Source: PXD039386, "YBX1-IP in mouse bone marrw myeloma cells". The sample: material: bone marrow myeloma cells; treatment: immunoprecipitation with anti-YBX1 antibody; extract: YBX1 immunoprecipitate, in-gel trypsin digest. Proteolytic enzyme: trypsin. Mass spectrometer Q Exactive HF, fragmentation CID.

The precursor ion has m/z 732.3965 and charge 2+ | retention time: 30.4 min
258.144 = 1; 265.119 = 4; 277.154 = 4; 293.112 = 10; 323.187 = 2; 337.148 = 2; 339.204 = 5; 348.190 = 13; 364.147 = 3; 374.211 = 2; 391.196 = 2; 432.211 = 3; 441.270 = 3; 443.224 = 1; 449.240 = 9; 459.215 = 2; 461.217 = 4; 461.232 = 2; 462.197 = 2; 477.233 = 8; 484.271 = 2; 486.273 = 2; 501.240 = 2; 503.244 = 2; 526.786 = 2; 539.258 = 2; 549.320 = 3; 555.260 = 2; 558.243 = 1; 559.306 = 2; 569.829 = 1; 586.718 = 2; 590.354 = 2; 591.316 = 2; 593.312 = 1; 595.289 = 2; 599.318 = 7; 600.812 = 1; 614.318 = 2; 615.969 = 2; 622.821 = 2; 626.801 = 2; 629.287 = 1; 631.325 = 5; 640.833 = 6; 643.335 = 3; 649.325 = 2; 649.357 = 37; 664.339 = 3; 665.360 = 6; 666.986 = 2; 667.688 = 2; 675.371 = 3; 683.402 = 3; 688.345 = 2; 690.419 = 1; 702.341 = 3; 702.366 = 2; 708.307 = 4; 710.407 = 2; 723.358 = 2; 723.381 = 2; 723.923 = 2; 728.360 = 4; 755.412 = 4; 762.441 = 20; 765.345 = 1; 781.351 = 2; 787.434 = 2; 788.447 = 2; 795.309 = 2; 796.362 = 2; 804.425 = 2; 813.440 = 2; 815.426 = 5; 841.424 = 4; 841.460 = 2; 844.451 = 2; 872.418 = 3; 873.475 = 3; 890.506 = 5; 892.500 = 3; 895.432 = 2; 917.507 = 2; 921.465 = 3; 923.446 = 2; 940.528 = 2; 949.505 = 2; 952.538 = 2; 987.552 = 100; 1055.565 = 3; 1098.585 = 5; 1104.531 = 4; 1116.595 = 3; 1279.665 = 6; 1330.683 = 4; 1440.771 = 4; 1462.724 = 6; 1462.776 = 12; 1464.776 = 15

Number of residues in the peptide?
Peptide length = 12 residues.

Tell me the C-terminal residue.
Lysine (K)

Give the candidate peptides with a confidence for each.
1. LAYEPQLPYIEK: 99%

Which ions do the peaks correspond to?
258.14 = y2-H2O+, 265.12 = int(YE-CO), 277.15 = int(YI), 293.11 = int(YE), 339.20 = int(PQL), 348.19 = b3+, 374.21 = int(LPY), 449.24 = a4+, 459.22 = b4-H2O+, 477.23 = b4+, 599.32 = int(PQLPY), 631.33 = y10-H2O++, 649.36 = y5+, 702.34 = b6+, 723.38 = precursor-H2O++, 762.44 = y6+, 787.43 = a7+, 815.43 = b7+, 873.48 = y7-NH3+, 890.51 = y7+, 987.55 = y8+, 1098.59 = y9-H2O+, 1116.60 = y9+, 1279.67 = y10+

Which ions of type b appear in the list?
b3, b4, b6 and b7.